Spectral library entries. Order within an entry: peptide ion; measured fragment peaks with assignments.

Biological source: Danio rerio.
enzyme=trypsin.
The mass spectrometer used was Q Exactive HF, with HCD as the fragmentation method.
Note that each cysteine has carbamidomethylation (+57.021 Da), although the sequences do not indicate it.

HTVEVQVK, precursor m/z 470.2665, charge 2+
147.11 [21.4] (y1+); 165.17 [10.8]; 185.16 [14.9]; 187.50 [10.6]; 217.11 [18.2]
217.13 [100.0]; 239.11 [22.9] (b2+); 303.97 [9.5]; 304.00 [19.8]; 364.66 [19.4]
371.21 [12.5]; 388.23 [16.7]; 461.26 [71.5] (prec-H2O++); 467.23 [12.9] (b4+); 473.30 [10.5] (y4+)
583.96 [9.9]; 641.30 [31.6]; 647.90 [9.5]; 664.31 [27.2]; 676.34 [11.8] (b6-H2O+)
694.35 [19.2] (b6+); 697.31 [21.4]; 701.42 [20.7] (y6+); 728.30 [29.4]; 802.47 [20.9] (y7+)
827.38 [22.6]
Probability: 0.99

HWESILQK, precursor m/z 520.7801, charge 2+
145.06 [16.1]; 147.11 [22.7] (y1+); 149.05 [41.1]; 161.74 [11.2]; 167.06 [22.1]
175.12 [15.0]; 179.03 [13.2]; 197.04 [29.2]; 223.06 [17.0]; 226.12 [13.8]
230.11 [28.1]; 239.10 [19.7]; 244.09 [76.1]; 250.16 [17.5]; 275.17 [15.8] (y2+)
278.11 [19.1]; 281.05 [32.6]; 283.05 [21.0]; 284.51 [14.2]; 290.15 [12.4]
296.15 [14.7] (a2+); 299.06 [100.0]; 299.73 [15.5]; 301.06 [35.1]; 303.99 [80.0]
306.15 [23.5]; 309.09 [18.3]; 324.15 [30.1] (b2+); 341.11 [20.4]; 344.98 [20.8]
345.98 [24.3]; 346.97 [13.3]; 358.14 [39.9]; 390.06 [19.1]; 416.03 [30.7]
513.78 [15.8]; 514.27 [11.5]; 540.22 [14.1] (b4+); 612.35 [13.3]; 646.35 [14.9]
653.31 [17.5] (b5+); 689.55 [18.9]; 717.41 [34.2] (y6+); 762.37 [25.1]; 763.38 [30.9]
766.38 [22.2] (b6+); 903.49 [38.7] (y7+)
Probability: 0.99

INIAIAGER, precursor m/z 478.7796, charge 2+
156.08 [7.0]; 165.05 [10.6]; 173.13 [8.4]; 175.12 [56.3] (y1+); 183.11 [16.9]
184.13 [10.9]; 196.59 [8.7]; 200.14 [12.5] (a2+); 201.12 [8.3]; 202.09 [11.0]
202.11 [39.4]; 204.08 [10.6]; 211.11 [10.4] (b2-NH3+); 221.10 [26.8]; 228.13 [66.8] (b2+)
233.17 [17.7]; 262.12 [11.4]; 273.16 [11.7]; 284.19 [21.1]; 284.68 [25.7]
285.10 [11.4]; 293.63 [8.5]; 302.65 [8.6]; 303.96 [12.8]; 304.00 [36.7]
312.18 [23.2]; 334.73 [56.8]; 341.22 [9.4] (b3+); 344.16 [11.2] (y3-NH3+); 361.18 [15.2] (y3+)
362.17 [11.8]; 376.16 [41.4]; 384.73 [30.5]; 411.74 [9.5]; 412.27 [24.6]
412.61 [15.3]; 414.14 [10.2]; 426.22 [38.2]; 432.22 [37.8] (y4+); 432.70 [16.2]
439.23 [9.7]; 449.87 [8.1]; 460.81 [18.0]; 485.28 [15.5]; 495.24 [28.5]
496.83 [66.7]; 506.24 [11.5]; 545.30 [48.3] (y5+); 563.26 [14.8]; 567.29 [28.1]
569.23 [17.4]; 576.37 [13.4]; 584.23 [15.6]; 585.38 [23.1]; 586.25 [100.0]
596.26 [12.2]; 597.77 [10.9]; 598.27 [11.1]; 606.78 [9.2]; 607.28 [11.5]
614.26 [13.8]; 616.34 [84.2] (y6+); 626.36 [10.3]; 685.39 [16.4]; 696.35 [16.0]
699.33 [8.5]; 729.43 [48.4] (y7+); 730.42 [10.6]; 751.31 [11.9]; 755.41 [36.2]
786.37 [11.4]; 843.46 [25.0] (y8+); 900.40 [10.0]
Probability: 0.99

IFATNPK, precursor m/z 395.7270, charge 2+
145.15 [8.1]; 145.81 [7.6]; 147.11 [11.6] (y1+); 159.08 [9.7]; 175.12 [19.8]
197.82 [8.9]; 201.12 [9.6]; 217.37 [53.2]; 217.39 [25.4]; 233.17 [54.9] (a2+)
244.17 [56.4] (y2+); 246.16 [8.6]; 261.16 [22.5] (b2+); 303.97 [13.3]; 304.00 [18.2]
349.02 [9.0]; 351.96 [9.0]; 358.21 [17.7] (y3+); 369.18 [8.5]; 378.14 [9.3]
459.25 [12.6] (y4+); 530.29 [100.0] (y5+); 601.38 [13.0]; 677.36 [79.3] (y6+)
Probability: 0.99